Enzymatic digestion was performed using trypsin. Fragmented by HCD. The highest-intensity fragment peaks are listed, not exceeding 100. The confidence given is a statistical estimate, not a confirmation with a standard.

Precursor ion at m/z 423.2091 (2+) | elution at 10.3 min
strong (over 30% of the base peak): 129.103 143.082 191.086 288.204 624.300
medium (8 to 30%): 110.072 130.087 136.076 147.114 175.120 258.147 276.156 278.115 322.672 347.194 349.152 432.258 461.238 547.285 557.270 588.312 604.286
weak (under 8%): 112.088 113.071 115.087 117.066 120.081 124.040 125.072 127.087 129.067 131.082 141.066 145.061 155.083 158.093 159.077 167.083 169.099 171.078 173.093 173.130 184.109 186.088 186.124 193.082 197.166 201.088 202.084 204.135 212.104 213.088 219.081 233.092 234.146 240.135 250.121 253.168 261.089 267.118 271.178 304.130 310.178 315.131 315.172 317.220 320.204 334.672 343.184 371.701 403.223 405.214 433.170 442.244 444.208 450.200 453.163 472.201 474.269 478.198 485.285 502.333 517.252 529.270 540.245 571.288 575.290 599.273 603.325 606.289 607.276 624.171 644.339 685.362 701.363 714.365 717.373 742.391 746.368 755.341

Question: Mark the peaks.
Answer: y1 +R at 175.12; y2 +I at 288.20; y4 +GS at 432.26; y5 +N[Deamidated] at 547.29; y6 +P at 644.34; y6²⁺ at 322.67; y7 +G at 701.36; b2 +SG at 145.06; b3 +G at 202.08; y1-NH3 at 158.09; y2-NH3 at 271.18; y5-H2O at 529.27; a2 at 117.07; imm(R-NH3) at 112.09

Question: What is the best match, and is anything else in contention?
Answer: SGGPN[Deamidated]GSIR
Certainty: firm, 99%
Alternative assignments: none found